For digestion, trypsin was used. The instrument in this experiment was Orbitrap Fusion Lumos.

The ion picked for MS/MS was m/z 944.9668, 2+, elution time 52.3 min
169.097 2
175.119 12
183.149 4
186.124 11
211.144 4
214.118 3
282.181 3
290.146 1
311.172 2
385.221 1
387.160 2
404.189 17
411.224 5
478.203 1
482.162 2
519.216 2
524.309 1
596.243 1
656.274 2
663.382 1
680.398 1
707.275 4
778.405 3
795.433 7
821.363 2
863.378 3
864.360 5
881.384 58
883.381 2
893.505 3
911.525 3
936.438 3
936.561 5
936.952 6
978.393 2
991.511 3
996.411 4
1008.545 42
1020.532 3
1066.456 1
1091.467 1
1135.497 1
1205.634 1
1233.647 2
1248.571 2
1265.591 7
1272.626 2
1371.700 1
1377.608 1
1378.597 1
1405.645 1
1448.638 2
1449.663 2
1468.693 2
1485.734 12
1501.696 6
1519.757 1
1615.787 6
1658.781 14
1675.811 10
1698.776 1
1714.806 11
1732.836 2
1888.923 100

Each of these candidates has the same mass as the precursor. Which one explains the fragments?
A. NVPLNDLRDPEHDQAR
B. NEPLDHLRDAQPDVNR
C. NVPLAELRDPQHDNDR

Candidate C. b and y ions matched in the spectrum: 5 for A, 3 for B and 16 for C.

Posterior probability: 0.99
Fragment assignments:
  175.119 y1
  183.149 int PL-CO
  186.124 a2
  211.144 int PL
  214.118 b2
  282.181 int PLA
  290.146 y2
  311.172 b3
  385.221 int LRD
  387.160 y3-NH3
  404.189 y3
  411.224 int PLAE
  478.203 int DPQH
  482.162 int HDND
  519.216 y4
  524.309 int PLAEL
  656.274 y5
  707.275 int PQHDND
  863.378 y7-H2O
  864.360 y7-NH3
  881.384 y7
  893.505 b8
  936.438 p-NH3^2
  978.393 y8-H2O
  991.511 b9-NH3
  996.411 y8
  1008.545 b9
  1135.497 y9-NH3
  1233.647 b11
  1248.571 y10-NH3
  1265.591 y10
  1377.608 y11-NH3
  1448.638 y12-NH3
  1468.693 b13-NH3
  1485.734 b13
  1658.781 y14-NH3
  1675.811 y14
  1714.806 b15
  1888.923 p